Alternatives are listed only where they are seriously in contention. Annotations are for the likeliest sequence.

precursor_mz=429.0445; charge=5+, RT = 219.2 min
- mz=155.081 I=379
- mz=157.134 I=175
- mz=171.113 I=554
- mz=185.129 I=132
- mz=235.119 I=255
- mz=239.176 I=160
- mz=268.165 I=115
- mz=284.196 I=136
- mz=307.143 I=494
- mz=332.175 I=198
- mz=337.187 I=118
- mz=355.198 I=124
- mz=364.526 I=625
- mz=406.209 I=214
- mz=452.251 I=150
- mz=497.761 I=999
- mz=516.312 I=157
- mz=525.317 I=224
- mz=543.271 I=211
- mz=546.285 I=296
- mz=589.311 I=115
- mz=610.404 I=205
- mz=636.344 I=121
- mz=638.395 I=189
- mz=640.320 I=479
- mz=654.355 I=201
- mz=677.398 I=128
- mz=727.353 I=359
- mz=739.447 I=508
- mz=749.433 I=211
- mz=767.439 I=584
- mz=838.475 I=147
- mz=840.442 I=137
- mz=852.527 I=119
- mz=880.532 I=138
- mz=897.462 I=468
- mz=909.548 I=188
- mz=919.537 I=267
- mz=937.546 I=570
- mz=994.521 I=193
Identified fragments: 307.143: y2 +C[Carbamidomethyl]K, 406.209: y3 +V, 543.271: y4 +H, 640.320: y5 +P, 727.353: y6 +S, 840.442: y7 +I, 897.462: y8 +G, 994.521: y9 +P, 497.761: y9(2+), 332.175: y9(3+), 546.285: y10(2+) +P, 364.526: y10(3+), 171.113: b2 +VA, 284.196: b3 +L, 739.447: b7, 937.546: b9 +PT, 452.251: b5-18, 919.537: b9-18, 909.548: a9, 155.081: internal PG, 157.134: internal AL-28, 185.129: internal AL, 235.119: internal PH, 268.165: internal PGI, 355.198: internal PGIS, 589.311: internal PGISPH
Best match: VALEGLRPTIPPGISPHVC[Carbamidomethyl]K
Est. probability: 0.99
Chemical formula: C96H161N27O26S; Calculated mass: 2140.1827 Da; Precursor error: +1.6 ppm; Bonds covered: 13 of 19; Protein: Scaffold protein ILK (ILK, Q13418); Protein positions: 404-423; Order taken from the database: V1-A2, E4-R7, P8-T9, C19-K20

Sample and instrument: The origin of the sample is Homo sapiens. Recorded for this sample: material: peripheral blood mononuclear cell nuclear extract; treatment: none (nuclear proteome); extract: nuclear extract, FASP digest; method: label-free, SAX fractionation; fraction: SAX pH 11. Enzymatic digestion was performed using trypsin. Ion dissociation was performed by HCD.